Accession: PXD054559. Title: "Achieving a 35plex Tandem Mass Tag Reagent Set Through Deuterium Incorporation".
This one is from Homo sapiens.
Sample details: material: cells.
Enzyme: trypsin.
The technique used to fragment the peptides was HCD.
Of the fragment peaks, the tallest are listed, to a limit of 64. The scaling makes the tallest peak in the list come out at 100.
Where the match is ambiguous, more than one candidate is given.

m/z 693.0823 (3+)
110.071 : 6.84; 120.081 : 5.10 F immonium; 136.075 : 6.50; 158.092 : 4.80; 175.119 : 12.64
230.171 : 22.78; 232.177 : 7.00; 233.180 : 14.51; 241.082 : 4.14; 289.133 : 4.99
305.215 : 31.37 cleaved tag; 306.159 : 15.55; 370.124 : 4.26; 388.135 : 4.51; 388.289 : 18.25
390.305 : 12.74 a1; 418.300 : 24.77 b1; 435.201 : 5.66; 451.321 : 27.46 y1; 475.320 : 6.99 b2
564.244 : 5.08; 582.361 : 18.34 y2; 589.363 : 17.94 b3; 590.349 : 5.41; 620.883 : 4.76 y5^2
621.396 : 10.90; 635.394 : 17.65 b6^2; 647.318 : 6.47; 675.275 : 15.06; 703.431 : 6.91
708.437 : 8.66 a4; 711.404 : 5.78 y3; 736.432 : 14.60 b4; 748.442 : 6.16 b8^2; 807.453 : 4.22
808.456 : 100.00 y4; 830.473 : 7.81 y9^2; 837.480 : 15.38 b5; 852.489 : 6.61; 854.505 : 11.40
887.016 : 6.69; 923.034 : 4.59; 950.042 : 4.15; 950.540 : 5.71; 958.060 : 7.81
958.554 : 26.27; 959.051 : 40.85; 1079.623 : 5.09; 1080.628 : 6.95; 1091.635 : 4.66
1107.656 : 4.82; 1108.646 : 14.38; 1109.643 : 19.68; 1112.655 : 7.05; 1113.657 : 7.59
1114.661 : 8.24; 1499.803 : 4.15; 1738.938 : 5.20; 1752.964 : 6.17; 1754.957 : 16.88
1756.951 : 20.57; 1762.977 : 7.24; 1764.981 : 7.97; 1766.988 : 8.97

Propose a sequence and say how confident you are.
[+304.2071]-LGNFTK[+304.2071]PEMK[+304.2071] - almost certain, 99%